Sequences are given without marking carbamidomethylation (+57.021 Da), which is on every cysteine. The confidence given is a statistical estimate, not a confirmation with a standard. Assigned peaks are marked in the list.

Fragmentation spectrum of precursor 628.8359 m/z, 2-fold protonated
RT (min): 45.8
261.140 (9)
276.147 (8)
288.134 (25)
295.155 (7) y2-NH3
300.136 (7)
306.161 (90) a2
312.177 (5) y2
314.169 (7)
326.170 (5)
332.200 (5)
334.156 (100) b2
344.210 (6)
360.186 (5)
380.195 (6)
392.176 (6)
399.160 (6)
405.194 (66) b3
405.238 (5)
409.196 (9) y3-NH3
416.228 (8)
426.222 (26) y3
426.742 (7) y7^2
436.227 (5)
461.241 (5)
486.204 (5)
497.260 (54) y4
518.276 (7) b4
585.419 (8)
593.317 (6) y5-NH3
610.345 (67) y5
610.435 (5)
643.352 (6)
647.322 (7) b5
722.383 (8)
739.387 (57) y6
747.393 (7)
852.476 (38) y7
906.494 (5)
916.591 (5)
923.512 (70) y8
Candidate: FWALEIANHR
Confidence in the match: 99%
Other contenders: -
Molecular formula: C59H85N17O14
Intensity explained: 79%
Order taken from the database: F1-W2, H9-R10

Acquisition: Taxonomy: Hordeum vulgare. The sample: strain: Morex. Enzyme used for proteolysis: trypsin. What were the spectra measured on? maXis.